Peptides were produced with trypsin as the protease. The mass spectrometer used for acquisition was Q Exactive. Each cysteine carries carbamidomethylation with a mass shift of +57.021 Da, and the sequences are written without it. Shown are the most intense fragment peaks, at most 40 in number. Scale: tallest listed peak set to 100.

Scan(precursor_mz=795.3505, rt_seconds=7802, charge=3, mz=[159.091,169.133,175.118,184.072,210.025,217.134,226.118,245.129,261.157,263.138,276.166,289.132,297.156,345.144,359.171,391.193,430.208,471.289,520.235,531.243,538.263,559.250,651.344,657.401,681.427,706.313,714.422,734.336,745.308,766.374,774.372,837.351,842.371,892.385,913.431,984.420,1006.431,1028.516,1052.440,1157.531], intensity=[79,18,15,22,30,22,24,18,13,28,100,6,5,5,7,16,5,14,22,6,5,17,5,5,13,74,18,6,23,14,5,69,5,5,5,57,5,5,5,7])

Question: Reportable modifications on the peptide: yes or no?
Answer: Modifications to report: none.

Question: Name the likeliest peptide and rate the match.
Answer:
- FFKDIDFEDGWFMWEDTR, firm, 99%

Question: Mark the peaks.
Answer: 175.118 -> y1 | 276.166 -> y2 | 391.193 -> y3 | 520.235 -> y4 | 706.313 -> y5 | 837.351 -> y6 | 984.420 -> y7 | 538.263 -> b4 | 651.344 -> b5 | 766.374 -> b6 | 913.431 -> b7 | 345.144 -> y5-NH3++ | 159.091 -> immonium W

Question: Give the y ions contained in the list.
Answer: y1, y2, y3, y4, y5, y6 and y7.

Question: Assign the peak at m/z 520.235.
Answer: The peak at m/z 520.235 is y4: the last 4 residues (EDTR), charge 1+.